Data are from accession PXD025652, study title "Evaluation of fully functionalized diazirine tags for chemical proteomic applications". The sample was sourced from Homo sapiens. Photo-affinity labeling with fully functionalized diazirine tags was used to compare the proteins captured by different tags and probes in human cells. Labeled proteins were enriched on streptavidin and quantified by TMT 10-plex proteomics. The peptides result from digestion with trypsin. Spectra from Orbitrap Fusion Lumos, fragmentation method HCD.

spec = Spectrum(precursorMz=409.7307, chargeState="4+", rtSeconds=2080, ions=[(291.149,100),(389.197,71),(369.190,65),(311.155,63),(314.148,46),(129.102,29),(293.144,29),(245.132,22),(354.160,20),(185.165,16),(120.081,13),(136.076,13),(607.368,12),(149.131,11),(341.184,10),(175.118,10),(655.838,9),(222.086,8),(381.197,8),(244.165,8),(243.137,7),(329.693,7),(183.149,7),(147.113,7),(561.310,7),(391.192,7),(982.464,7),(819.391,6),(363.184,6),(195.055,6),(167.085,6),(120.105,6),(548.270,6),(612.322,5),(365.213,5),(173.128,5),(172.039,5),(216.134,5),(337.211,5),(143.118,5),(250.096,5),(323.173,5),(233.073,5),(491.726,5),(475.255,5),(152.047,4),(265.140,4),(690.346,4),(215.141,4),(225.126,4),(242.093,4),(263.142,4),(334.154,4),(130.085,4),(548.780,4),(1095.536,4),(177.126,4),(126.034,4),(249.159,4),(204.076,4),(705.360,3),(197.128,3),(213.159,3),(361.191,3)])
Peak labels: y1 +R (175.118) | y5 (561.310) | y6 +E (690.346) | y7 +E (819.391) | y8 +Y (982.464) | y8^2 (491.726) | y9 +L (1095.536) | y9^2 (548.270) | y10^2 +K (612.322) | y11^2 +S (655.838) | y12^3 +L (475.255) | b2 +LV (213.159) | a2 (185.165) | Imm-Y (136.076)
Proposed peptide: LVLSKLYEEGSNKR (0.90)
Mods: none; Formula: C72H122N20O23; Mass error: -3.3 ppm; Intensity explained: 13%; Bond coverage: 9 of 13; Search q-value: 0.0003; Species: Homo sapiens; Order taken from the database: L1-V2, G10-K13